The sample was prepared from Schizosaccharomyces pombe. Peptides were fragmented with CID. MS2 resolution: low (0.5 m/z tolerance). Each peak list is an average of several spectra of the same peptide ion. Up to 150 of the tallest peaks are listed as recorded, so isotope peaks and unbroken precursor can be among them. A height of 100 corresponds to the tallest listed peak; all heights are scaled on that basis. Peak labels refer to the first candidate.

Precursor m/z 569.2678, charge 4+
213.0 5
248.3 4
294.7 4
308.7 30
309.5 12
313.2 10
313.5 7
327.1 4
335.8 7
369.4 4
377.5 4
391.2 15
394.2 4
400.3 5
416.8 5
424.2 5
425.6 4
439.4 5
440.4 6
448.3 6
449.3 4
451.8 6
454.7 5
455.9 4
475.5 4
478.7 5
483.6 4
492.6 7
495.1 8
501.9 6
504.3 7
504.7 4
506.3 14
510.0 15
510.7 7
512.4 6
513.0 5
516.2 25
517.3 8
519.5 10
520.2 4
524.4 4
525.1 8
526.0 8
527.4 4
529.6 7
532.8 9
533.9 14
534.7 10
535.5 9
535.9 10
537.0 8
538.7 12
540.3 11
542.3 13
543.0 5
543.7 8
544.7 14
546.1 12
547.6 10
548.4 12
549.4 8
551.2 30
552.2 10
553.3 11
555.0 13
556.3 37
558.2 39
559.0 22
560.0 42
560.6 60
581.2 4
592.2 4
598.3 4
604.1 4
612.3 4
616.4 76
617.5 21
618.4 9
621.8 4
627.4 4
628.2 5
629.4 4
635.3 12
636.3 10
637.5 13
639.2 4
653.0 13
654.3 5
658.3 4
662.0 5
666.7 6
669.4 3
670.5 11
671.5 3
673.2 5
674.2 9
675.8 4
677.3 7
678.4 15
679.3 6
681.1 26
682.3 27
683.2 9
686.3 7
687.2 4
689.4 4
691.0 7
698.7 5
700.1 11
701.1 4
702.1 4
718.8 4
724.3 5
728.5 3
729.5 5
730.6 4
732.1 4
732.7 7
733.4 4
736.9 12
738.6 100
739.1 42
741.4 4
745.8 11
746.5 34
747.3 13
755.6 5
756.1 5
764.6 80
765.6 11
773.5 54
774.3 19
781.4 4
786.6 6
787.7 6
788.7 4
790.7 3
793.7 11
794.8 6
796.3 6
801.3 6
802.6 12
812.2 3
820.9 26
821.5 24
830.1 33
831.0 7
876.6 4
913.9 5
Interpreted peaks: 558.2 b10++, 616.4 y6, 617.5 y6 iso1, 637.5 y11++, 681.1 y12++, 700.1 b12++, 738.6 y13++, 764.6 b13-H2O++, 773.5 b13++, 802.6 y14++, 830.1 b14++
Call: EEHGAFQDSLHFM[+15.9949]IPAAETK
Match confidence: 0.99
PTMs: oxidation on M13; Share of listed intensity explained: 27%; From protein: Small ribosomal subunit protein bS21m (mrp21, Q8WZK1); Taxon: Schizosaccharomyces pombe